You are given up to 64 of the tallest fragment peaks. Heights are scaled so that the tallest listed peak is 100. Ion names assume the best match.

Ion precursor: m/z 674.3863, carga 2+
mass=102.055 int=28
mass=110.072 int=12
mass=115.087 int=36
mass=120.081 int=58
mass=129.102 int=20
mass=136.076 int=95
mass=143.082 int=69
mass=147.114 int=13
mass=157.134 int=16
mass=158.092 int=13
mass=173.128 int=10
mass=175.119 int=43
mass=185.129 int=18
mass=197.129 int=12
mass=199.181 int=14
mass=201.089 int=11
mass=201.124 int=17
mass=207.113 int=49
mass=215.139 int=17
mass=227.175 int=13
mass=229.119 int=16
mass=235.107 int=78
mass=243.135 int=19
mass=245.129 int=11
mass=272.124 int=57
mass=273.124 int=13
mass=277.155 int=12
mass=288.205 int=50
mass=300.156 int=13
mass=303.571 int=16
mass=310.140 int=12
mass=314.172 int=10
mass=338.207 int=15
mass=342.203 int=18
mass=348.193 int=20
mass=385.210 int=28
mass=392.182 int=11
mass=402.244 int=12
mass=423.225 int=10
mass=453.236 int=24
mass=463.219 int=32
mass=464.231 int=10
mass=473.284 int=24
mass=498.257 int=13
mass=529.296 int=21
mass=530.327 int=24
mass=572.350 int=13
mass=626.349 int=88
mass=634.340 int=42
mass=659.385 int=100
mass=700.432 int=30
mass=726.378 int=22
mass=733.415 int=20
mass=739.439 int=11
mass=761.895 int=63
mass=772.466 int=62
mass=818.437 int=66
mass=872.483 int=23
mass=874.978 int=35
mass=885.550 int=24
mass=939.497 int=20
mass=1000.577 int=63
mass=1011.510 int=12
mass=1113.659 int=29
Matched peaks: 659.385 (y6) | 136.076 (immonium Y) | 235.107 (b2) | 1000.577 (y9) | 772.466 (y7) | 207.113 (a2) | 175.119 (y1) | 463.219 (b4) | 1113.659 (y10) | 885.550 (y8) | 473.284 (y4) | 348.193 (b3) | 342.203 (int IDL) | 572.350 (y5) | 300.156 (int AID) | 158.092 (y1-NH3) | 402.244 (y3)
What it could be:
1. YAIDLLSVALNR, probability 99%
Monoisotopic mass: 1346.7558 Da
Matched intensity: 37%
Backbone bonds with an ion: 9 of 11
Protein: 3-keto-steroid reductase/17-beta-hydroxysteroid dehydrogenase 7 (HSD17B7, A4FUD2)
Protein's organism: Bos taurus
Order not fixed by the main ion series: Y1-A2, L10-N11

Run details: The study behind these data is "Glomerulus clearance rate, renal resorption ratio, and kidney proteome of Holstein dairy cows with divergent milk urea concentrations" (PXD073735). Sample species: Bos taurus. Sample conditions: strain: German Holstein; material: kidney cortex and medulla; medium: total mixed ration, 15% crude protein. For digestion, trypsin was used. Acquisition instrument: Q Exactive HF.